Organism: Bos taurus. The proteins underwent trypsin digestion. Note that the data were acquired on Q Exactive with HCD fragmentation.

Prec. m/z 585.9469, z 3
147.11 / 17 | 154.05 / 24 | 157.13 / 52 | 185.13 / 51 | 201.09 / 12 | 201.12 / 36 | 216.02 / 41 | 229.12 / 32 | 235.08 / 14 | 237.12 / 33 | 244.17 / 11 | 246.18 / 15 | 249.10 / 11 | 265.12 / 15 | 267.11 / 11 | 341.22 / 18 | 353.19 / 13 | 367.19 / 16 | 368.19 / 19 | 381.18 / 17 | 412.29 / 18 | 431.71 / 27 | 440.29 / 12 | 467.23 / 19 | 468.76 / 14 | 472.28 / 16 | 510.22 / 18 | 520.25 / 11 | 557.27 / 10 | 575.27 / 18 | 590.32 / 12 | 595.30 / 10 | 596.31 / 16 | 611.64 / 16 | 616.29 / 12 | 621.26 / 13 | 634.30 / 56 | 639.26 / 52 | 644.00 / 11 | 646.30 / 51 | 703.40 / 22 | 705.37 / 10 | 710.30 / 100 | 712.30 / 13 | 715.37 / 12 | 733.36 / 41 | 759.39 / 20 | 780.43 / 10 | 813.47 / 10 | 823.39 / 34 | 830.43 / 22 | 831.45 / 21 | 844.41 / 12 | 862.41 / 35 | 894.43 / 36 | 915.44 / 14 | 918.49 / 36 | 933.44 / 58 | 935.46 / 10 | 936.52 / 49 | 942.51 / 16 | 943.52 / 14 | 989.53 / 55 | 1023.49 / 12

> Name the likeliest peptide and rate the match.
EHPGVNVEALAEESM(+15.99)K 99%

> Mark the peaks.
147.11 = y1, 249.10 = b2-H2O, 267.11 = b2, 367.19 = b7++, 368.19 = internal PGVN, 381.18 = y3, 431.71 = b8++, 467.23 = b9++, 510.22 = y4, 520.25 = b5, 575.27 = y5-CH4SO, 596.31 = internal PGVNVE, 616.29 = b6-H2O, 621.26 = y5-H2O, 634.30 = b6, 639.26 = y5, 646.30 = y6-CH4SO, 705.37 = a7, 710.30 = y6, 733.36 = b7, 759.39 = y7-CH4SO, 823.39 = y7, 830.43 = y8-CH4SO, 862.41 = b8, 894.43 = y8, 915.44 = b9-H2O, 933.44 = b9

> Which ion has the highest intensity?
That's y6 at m/z 710.30, in other words the last 6 residues (AEESMK), charge 1+.

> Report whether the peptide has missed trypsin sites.
None were missed.